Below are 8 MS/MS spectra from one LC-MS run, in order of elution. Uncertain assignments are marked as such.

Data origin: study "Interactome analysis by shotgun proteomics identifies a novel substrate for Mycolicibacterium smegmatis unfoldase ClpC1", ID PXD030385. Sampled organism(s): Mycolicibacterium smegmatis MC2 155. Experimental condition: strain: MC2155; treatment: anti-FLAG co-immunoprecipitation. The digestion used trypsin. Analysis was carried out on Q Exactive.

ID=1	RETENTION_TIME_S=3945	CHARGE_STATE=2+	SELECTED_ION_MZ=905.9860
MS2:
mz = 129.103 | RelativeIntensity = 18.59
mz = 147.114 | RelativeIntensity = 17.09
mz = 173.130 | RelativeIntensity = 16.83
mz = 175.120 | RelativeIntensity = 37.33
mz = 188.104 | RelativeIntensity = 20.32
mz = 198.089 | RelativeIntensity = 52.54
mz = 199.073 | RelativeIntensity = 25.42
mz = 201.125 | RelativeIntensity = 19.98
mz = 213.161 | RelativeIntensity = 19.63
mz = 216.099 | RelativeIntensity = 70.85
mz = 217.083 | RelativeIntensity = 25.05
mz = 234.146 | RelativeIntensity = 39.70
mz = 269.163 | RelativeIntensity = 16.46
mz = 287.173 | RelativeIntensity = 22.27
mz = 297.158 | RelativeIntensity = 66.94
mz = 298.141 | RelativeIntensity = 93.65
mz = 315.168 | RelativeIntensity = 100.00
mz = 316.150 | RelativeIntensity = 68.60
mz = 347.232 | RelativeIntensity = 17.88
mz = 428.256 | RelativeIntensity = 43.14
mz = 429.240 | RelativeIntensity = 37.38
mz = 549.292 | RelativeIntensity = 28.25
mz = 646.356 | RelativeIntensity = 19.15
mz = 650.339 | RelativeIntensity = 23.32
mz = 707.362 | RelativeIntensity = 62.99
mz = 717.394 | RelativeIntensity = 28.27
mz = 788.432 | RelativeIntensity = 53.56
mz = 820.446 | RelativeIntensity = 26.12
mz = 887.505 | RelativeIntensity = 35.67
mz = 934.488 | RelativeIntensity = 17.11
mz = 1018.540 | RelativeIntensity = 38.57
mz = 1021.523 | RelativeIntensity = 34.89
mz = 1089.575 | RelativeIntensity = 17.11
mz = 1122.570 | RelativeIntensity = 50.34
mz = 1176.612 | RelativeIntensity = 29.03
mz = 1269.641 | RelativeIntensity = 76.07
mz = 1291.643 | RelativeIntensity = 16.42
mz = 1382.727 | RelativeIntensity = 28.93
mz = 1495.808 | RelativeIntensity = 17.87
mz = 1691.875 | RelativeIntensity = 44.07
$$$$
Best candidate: NTVLIFTSNLGTSDISK with an M+1 precursor, probability 90%
Taxon: Mycolicibacterium smegmatis
Residues whose order the peaks leave open: N1-T2, S13-D14
Annotation:
315.168	b3
298.141	b3-NH3
1269.641	y12
216.099	b2
316.150	internal SDI
297.158	b3-H2O
707.362	y7
198.089	b2-H2O
1122.570	y11
428.256	b4
234.146	y2
1021.523	y10
1382.727	y13
549.292	y5
820.446	y8
199.073	b2-NH3
650.339	y6
287.173	a3
188.104	a2
201.125	internal TV
213.161	internal VL
129.103	y1-H2O
347.232	y3
1495.808	y14
934.488	y9
147.114	y1
173.130	internal TV-CO

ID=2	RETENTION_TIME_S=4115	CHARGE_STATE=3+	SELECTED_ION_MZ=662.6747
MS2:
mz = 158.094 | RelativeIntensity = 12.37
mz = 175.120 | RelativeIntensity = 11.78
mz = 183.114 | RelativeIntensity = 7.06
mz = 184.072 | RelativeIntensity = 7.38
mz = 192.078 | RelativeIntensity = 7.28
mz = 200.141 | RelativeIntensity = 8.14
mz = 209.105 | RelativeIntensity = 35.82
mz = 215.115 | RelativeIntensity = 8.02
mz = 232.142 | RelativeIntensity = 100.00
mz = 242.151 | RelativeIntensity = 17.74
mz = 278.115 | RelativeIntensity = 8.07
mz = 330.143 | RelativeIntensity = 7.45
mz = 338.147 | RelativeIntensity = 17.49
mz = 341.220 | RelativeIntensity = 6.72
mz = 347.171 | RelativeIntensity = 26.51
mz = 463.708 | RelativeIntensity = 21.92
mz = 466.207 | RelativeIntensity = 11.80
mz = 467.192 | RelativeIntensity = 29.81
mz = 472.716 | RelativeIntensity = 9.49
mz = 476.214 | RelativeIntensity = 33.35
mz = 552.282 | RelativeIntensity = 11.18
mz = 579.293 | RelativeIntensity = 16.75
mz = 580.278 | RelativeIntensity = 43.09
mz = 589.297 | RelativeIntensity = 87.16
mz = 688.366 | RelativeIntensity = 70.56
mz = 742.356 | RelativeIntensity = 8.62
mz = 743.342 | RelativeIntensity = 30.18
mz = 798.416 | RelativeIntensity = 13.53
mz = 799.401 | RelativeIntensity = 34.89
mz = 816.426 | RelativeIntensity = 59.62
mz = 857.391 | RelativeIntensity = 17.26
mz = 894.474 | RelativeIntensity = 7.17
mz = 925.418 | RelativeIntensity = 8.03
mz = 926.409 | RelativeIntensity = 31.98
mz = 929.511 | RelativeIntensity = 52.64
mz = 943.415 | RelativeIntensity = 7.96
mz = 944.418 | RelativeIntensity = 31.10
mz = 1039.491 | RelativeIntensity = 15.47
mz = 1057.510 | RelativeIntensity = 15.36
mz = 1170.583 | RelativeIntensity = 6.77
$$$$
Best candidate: AHQ[+0.9840]EIYNSLLQVLEDGR, probability 95%
Taxon: Mycolicibacterium smegmatis
Residues whose order the peaks leave open: A1-H2
Annotation:
232.142	y2
589.297	y5
688.366	y6
816.426	y7
929.511	y8
580.278	b5
209.105	b2
799.401	y7-NH3
476.214	y4
926.409	b8-H2O
944.418	b8
743.342	b6
467.192	b4
347.171	y3
463.708	b8-H2O 2+
242.151	internal LQ
338.147	b3
857.391	b7
1039.491	b9-H2O
1057.510	b9
798.416	y7-H2O
158.094	y1-NH3
175.120	y1
552.282	a5
472.716	b8 2+
278.115	internal YN
215.115	y2-NH3
330.143	y3-NH3
1170.583	b10
341.220	internal LQV

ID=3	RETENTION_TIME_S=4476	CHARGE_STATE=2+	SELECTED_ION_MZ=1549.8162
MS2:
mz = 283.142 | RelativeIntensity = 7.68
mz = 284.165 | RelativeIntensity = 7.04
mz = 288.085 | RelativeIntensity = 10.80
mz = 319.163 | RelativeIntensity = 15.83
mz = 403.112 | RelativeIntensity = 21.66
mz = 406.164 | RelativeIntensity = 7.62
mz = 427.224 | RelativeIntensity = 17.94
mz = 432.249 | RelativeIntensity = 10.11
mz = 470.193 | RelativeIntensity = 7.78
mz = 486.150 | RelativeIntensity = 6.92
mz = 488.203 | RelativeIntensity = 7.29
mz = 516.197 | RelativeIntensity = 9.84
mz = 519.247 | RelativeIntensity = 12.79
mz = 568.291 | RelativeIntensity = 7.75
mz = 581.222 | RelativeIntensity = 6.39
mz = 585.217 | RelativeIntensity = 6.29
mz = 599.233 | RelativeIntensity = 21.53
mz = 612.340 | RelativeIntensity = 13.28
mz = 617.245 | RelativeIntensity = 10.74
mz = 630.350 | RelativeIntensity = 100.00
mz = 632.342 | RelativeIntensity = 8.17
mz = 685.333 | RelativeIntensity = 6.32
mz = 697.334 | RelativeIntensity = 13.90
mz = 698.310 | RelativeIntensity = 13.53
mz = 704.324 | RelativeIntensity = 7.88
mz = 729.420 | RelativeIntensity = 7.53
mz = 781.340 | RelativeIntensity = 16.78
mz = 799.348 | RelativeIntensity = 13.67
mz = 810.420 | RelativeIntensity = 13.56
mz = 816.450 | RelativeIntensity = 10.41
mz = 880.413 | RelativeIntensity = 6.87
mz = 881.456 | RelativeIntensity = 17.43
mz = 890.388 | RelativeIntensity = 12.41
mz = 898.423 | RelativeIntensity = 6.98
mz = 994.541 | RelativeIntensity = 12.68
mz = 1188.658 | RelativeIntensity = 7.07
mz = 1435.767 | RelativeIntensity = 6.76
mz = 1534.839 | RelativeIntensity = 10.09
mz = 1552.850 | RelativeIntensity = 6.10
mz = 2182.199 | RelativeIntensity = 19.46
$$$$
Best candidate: DGDDLTVTVPVSFHELALGTTLSVPTLDGK with an M+1 precursor, probability 90%
Taxon: Mycolicibacterium smegmatis
Residues whose order the peaks leave open: D1-D3, V7-V9, P10-L18, G19-L22, P25-T26, D28-K30
Annotation:
630.350	y6
403.112	b4
599.233	b6-H2O
2182.199	y21
427.224	internal PTLD
319.163	y3
697.334	internal PVSFHE
799.348	b8-H2O
698.310	b7-H2O
612.340	y6-H2O
288.085	b3
617.245	b6
816.450	y8
432.249	y4
516.197	b5
568.291	internal PVSFH
729.420	y7
488.203	a5
1188.658	y12
284.165	internal PVS
898.423	b9-H2O

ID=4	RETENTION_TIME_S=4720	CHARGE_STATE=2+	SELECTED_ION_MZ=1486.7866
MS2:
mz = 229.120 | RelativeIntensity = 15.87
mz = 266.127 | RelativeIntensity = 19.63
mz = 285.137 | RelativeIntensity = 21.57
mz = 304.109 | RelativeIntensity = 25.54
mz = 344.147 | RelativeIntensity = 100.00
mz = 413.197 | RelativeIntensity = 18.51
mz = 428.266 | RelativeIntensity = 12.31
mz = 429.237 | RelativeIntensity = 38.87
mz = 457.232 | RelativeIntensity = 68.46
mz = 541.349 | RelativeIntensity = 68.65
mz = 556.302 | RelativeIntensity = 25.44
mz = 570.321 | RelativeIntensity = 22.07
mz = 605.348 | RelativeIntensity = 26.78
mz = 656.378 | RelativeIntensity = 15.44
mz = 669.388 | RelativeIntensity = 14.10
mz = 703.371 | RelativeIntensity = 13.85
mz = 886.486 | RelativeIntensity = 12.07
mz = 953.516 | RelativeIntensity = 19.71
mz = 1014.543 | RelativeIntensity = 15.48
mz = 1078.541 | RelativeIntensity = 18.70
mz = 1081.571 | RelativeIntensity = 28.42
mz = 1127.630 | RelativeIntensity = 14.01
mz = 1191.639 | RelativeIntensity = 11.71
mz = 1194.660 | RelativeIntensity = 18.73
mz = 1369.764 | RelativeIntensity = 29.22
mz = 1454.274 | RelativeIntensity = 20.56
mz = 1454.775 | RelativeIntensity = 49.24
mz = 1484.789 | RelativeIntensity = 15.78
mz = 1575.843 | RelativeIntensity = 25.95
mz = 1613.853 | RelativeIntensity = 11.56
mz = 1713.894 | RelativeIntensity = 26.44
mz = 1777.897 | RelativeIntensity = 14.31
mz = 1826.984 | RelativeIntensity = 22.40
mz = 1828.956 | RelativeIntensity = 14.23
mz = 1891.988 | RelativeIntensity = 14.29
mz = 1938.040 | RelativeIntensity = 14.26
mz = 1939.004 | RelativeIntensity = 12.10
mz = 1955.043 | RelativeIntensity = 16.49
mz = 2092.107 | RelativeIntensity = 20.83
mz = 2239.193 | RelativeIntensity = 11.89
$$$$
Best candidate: IDDIIVFHQLTQDEIIQMVDLM[+15.9949]IGR with an M+1 precursor, probability 90%
Taxon: Mycolicibacterium smegmatis
Residues whose order the peaks leave open: I1-D2, F7-H8, T11-I15, Q17-D20, L21-R25
Annotation:
344.147	b3
541.349	y5-CH4SO
457.232	b4
1454.775	parent-CH4SO 2+ M+1
429.237	a4
1369.764	y12-CH4SO
1081.571	b9
605.348	y5
1713.894	y15-CH4SO
1826.984	y16-CH4SO
570.321	b5
2092.107	y18-CH4SO
1454.274	parent-CH4SO 2+
953.516	b8
1194.660	b10
1078.541	y9
413.197	internal FHQ
1955.043	y17-CH4SO
229.120	b2
1484.789	y13-CH4SO
1014.543	y9-CH4SO
656.378	y6-CH4SO
1777.897	y15
669.388	b6
1127.630	y10-CH4SO
428.266	y4-CH4SO
886.486	y8-CH4SO
1191.639	y10

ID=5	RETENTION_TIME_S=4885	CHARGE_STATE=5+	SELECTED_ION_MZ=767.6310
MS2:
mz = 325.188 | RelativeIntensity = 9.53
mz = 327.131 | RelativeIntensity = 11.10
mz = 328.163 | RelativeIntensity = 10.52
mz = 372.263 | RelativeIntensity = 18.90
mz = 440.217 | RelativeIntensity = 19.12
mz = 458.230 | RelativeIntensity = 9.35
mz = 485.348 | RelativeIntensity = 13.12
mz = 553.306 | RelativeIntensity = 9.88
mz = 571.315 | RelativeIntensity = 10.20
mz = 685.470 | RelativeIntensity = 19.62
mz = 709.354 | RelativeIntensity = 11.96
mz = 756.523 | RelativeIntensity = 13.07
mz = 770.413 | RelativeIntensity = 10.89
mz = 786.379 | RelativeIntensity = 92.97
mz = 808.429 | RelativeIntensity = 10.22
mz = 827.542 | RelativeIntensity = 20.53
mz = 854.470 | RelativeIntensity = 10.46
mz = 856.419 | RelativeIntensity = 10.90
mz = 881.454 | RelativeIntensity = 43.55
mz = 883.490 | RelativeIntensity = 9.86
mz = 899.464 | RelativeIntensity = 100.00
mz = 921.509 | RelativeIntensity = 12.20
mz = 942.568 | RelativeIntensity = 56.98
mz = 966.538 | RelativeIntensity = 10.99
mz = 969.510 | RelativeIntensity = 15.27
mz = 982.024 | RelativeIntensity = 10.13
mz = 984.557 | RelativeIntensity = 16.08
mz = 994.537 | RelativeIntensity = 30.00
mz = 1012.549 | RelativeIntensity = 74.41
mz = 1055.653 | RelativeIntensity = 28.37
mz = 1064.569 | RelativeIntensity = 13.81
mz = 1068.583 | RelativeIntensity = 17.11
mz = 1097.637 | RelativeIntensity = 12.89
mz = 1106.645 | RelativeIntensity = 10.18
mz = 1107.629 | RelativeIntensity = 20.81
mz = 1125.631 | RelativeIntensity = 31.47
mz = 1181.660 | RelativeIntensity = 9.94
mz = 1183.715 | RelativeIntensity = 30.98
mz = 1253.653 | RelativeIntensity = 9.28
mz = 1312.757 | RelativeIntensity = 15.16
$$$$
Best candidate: EINTRGDIILFIDELHTLVGAGAAEGAIDAASILKPK with an M+2 precursor, probability 90%
Taxon: Mycolicibacterium smegmatis
Residues whose order the peaks leave open: E1-T4, R5-D7, F11-A24, G26-A27, S32-I33, K35-K37
Annotation:
899.464	b8
786.379	b7
1012.549	b9
942.568	y9
881.454	b8-H2O
1125.631	b10
1183.715	y12
994.537	b9-H2O
1055.653	y10
1107.629	b10-H2O
827.542	y8
685.470	y6
440.217	b4-H2O
372.263	y3
984.557	a9
1312.757	y13
485.348	y4
1097.637	a10
982.024	b17-H2O 2+
458.230	b4

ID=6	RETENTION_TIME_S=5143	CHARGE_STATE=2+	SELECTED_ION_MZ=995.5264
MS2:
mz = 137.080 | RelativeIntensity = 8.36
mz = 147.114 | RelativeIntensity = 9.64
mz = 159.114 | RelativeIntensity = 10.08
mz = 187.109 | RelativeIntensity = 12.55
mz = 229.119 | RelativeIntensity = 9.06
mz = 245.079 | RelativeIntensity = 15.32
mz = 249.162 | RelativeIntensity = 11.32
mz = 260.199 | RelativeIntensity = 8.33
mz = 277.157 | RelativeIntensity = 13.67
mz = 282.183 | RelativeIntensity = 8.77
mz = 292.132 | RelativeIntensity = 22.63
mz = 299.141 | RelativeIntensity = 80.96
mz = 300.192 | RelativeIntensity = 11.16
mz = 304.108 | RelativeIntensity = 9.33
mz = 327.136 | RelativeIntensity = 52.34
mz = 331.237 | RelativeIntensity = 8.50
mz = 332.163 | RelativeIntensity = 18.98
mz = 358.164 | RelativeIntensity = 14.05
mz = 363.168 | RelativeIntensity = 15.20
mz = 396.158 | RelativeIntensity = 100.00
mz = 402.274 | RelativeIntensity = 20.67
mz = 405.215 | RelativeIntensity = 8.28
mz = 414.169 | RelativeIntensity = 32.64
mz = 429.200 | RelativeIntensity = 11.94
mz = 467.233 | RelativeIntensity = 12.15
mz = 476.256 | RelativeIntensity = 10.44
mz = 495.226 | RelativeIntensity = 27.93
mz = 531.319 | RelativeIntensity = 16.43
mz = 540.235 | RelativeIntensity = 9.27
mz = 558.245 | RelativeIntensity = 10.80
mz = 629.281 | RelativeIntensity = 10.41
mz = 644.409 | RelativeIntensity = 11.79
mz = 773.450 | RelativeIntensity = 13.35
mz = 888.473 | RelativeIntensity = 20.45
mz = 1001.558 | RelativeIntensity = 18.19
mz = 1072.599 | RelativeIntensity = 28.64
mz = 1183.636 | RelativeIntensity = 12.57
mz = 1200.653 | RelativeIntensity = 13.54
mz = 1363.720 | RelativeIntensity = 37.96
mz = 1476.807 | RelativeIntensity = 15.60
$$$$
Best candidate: YYSVIYQAIDEIEAALK with an M+1 precursor, probability 99%
Taxon: Mycolicibacterium smegmatis
Residues whose order the peaks leave open: none
Annotation:
396.158	b3-H2O
299.141	a2
327.136	b2
1363.720	y12
414.169	b3
1072.599	y10
495.226	b4-H2O
292.132	internal YQ
402.274	y4
888.473	y8
1001.558	y9
531.319	y5
1476.807	y13
245.079	internal DE
363.168	internal YQA
358.164	internal IDE
277.157	internal IY
1200.653	y11
773.450	y7
1183.636	y11-NH3
187.109	internal SV
429.200	internal AIDE
644.409	y6
249.162	internal IY-CO
300.192	internal SVI
476.256	internal IYQA
159.114	internal SV-CO
147.114	y1
229.119	internal ID
282.183	internal SVI-H2O
331.237	y3
260.199	y2
405.215	internal IYQ

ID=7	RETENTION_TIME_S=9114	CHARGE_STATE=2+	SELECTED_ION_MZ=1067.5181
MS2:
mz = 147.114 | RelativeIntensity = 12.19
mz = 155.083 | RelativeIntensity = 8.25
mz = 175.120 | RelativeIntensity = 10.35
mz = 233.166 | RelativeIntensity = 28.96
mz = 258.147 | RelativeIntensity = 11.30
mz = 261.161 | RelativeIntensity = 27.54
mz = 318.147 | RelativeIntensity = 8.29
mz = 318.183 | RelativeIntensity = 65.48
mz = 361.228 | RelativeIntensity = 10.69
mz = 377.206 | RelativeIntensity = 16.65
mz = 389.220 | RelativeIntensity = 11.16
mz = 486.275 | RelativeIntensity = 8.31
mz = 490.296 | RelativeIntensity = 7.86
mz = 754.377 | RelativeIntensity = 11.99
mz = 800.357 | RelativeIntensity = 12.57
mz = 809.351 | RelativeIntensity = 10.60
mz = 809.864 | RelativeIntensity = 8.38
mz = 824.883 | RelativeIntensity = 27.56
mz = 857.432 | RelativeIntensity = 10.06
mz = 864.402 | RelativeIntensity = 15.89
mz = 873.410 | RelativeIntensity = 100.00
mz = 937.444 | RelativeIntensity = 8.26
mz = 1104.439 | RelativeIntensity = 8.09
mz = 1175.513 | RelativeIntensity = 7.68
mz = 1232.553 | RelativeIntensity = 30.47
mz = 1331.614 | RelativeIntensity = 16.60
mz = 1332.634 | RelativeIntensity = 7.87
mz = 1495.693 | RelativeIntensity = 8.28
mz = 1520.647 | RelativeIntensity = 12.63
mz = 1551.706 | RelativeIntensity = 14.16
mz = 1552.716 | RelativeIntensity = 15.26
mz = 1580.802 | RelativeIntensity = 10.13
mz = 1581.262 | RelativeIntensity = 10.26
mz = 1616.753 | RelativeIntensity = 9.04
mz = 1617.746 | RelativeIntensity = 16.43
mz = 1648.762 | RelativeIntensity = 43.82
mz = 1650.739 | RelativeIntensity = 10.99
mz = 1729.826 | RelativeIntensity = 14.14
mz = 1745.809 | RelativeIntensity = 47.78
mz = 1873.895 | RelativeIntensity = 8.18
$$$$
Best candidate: LFGAPPGYVGYEEGGQLTEK with a sodium ion in place of a proton (+21.982 Da) (unlocalised), probability 90%
Taxon: Mycolicibacterium smegmatis
Annotation:
873.410	y16 2+
318.183	b3
1745.809	y16
1648.762	y15
1232.553	y11
233.166	a2
824.883	y15 2+
261.161	b2
377.206	y3
1331.614	y12
864.402	y16-H2O 2+
1552.716	y14 M+1
1551.706	y14
147.114	y1
258.147	y2-H2O
389.220	b4
361.228	a4
486.275	b5
318.147	internal PGY
937.444	y18 2+
155.083	internal PG
490.296	y4

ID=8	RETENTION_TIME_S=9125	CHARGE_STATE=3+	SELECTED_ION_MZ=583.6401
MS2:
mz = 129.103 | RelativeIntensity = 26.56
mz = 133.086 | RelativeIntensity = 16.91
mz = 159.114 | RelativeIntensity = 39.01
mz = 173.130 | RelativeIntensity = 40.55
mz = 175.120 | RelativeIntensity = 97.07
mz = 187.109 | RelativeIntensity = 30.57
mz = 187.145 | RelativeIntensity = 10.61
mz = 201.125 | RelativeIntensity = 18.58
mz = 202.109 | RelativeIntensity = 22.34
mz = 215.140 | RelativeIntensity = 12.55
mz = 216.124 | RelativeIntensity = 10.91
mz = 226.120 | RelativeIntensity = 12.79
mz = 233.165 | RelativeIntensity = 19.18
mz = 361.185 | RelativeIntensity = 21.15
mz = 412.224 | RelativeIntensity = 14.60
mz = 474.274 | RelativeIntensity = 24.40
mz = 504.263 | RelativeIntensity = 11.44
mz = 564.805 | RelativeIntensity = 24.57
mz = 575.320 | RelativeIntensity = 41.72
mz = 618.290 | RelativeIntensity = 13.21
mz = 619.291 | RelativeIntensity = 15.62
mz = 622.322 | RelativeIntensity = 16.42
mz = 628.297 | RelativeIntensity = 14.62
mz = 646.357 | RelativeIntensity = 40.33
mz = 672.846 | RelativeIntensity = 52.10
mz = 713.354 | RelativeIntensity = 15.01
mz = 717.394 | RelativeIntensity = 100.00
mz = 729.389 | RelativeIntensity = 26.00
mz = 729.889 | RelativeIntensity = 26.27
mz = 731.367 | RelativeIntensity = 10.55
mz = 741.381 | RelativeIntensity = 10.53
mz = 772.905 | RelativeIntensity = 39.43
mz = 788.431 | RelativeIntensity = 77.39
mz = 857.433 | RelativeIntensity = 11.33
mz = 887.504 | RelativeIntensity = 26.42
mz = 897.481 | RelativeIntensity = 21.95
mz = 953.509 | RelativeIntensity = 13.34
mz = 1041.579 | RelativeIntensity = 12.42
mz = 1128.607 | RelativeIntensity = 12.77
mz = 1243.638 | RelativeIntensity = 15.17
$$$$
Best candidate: [+57.0215]-VSITDSAMVAAATLADR, probability 60%
Annotation:
717.394	y7
175.120	y1
788.431	y8
575.320	y5
173.130	internal SI-CO
646.357	y6
129.103	a1
887.504	y9
474.274	y4
361.185	y3
201.125	internal SI
713.354	b7-H2O
226.120	b2-H2O
215.140	internal IT
187.145	internal IT-CO
731.367	b7